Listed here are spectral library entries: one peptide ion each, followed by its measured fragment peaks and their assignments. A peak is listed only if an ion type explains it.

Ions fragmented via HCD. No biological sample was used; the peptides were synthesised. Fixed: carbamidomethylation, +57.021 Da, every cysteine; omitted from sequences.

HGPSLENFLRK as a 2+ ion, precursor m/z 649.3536
<peaks>
110.071,"73" immonium H
129.102,"10" y1-H2O
147.113,"5" y1
167.093,"14" a2
195.088,"100" b2
242.113,"4" internal GPS
552.314,"18" y9^2
572.317,"5" y10-NH3^2
576.303,"18" b10^2
580.824,"50" y10^2
640.349,"36" prec-H2O^2
640.847,"41" prec-NH3^2
677.408,"12" y5
806.452,"15" y6
919.536,"8" y7
1006.568,"12" y8
1085.608,"4" y9-H2O
1086.589,"5" y9-NH3
1103.620,"83" y9
1143.625,"4" y10-NH3
1160.643,"68" y10
</peaks>
Confidence: 0.99

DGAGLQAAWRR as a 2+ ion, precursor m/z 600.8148
<peaks>
112.087,"5" immonium R-NH3
173.056,"14" b2
175.119,"23" y1
186.087,"3" internal GAG
242.150,"4" internal LQ
244.093,"9" b3
299.172,"4" internal GLQ
301.114,"20" b4
314.193,"3" y2-NH3
386.204,"7" a5
394.220,"3" y6^2
414.196,"5" b5
450.762,"4" y7^2
479.272,"7" y8^2
500.273,"7" y3-NH3
514.790,"4" y9^2
534.792,"4" y10-NH3^2
543.302,"100" y10^2
571.310,"12" y4-NH3
591.810,"5" prec-H2O^2
592.304,"8" prec-NH3^2
642.347,"19" y5-NH3
659.374,"5" y5
770.405,"19" y6-NH3
787.431,"4" y6
883.490,"4" y7-NH3
940.512,"8" y8-NH3
</peaks>
Confidence: 0.99

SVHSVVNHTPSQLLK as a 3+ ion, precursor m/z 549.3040
<peaks>
110.071,"69" immonium H
129.102,"16" y1-H2O
130.086,"13" y1-NH3
147.113,"22" y1
159.112,"47" a2
187.107,"10" b2
225.098,"12" internal HS
260.196,"13" y2
306.155,"16" b3-H2O
313.150,"12" internal PSQ
324.165,"32" b3
411.199,"9" b4
426.234,"15" internal PSQL
430.721,"29" b8^2
487.270,"19" y13^3
492.251,"10" b5-H2O
543.301,"18" prec-H2O^3
543.633,"23" prec-NH3^3
609.338,"12" b6
628.313,"13" b12-H2O^2
628.807,"10" b12-NH3^2
637.312,"11" b12^2
652.867,"14" y12-H2O^2
653.363,"14" y12-NH3^2
661.873,"21" y12^2
685.424,"100" y6
721.897,"12" y13-NH3^2
723.377,"24" b7
730.402,"18" y13^2
786.467,"19" y7
</peaks>
Confidence: 0.99

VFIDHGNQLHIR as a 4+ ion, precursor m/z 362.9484
<peaks>
110.071,"18" immonium H
120.081,"100" immonium F
175.119,"15" y1
219.149,"22" a2
225.097,"25" internal DH-CO
247.144,"4" b2
253.092,"8" internal DH
261.159,"7" y4-NH3^2
288.202,"19" y2
325.512,"17" y8^3
401.551,"9" y10^3
419.239,"13" y7^2
425.261,"38" y3
479.251,"5" y8-NH3^2
487.766,"51" y8^2
536.274,"29" y9-H2O^2
536.771,"33" y9-NH3^2
538.345,"15" y4
545.279,"49" y9^2
592.820,"8" y10-H2O^2
601.823,"9" y10^2
666.408,"6" y5
780.443,"10" y6
820.434,"4" y7-NH3
837.468,"40" y7
</peaks>
Confidence: 0.99

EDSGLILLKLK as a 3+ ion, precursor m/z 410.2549
<peaks>
129.102,"20" y1-H2O
143.118,"10" internal GL-CO
147.113,"10" y1
171.113,"6" internal GL
199.180,"25" internal LI-CO
227.066,"31" b2-H2O
227.175,"15" internal LI
242.186,"11" y2-H2O
251.191,"7" y4^2
258.145,"21" internal SGL
260.197,"15" y2
284.197,"6" internal GLI
307.733,"21" y5^2
314.098,"7" b3-H2O
328.898,"15" y9^3
355.270,"8" internal LLK
364.275,"34" y6^2
371.119,"18" b4-H2O
371.227,"8" internal SGLI
388.292,"22" y3
420.817,"17" y7^2
449.328,"41" y8^2
468.354,"11" internal ILLK
484.204,"10" b5-H2O
492.844,"47" y9^2
501.375,"67" y4
502.213,"7" b5
550.357,"12" y10^2
614.459,"100" y5
727.544,"39" y6
</peaks>
Confidence: 0.99

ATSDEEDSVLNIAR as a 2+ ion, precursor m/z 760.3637
<peaks>
145.097,"23" a2
155.081,"10" b2-H2O
173.092,"34" b2
175.118,"17" y1
203.066,"14" internal SD
242.113,"23" b3-H2O
245.076,"9" internal DE
246.155,"48" y2
304.112,"8" internal TSD
332.108,"16" internal SDE
357.140,"10" b4-H2O
359.239,"24" y3
374.119,"8" internal DEE
375.150,"18" b4
461.151,"9" internal SDEE
473.282,"67" y4
486.181,"13" b5-H2O
504.192,"16" b5
586.365,"98" y5
615.223,"10" b6-H2O
633.234,"10" b6
665.315,"11" y12-H2O^2
674.321,"9" y12^2
685.433,"37" y6
724.845,"7" y13^2
748.260,"9" b7
751.358,"21" prec-H2O^2
772.466,"67" y7
817.285,"7" b8-H2O
887.492,"100" y8
916.349,"9" b9-H2O
1016.534,"90" y9
1127.568,"8" y10-H2O
1145.577,"38" y10
1260.603,"34" y11
1329.614,"7" y12-H2O
1347.636,"52" y12
</peaks>
Confidence: 0.99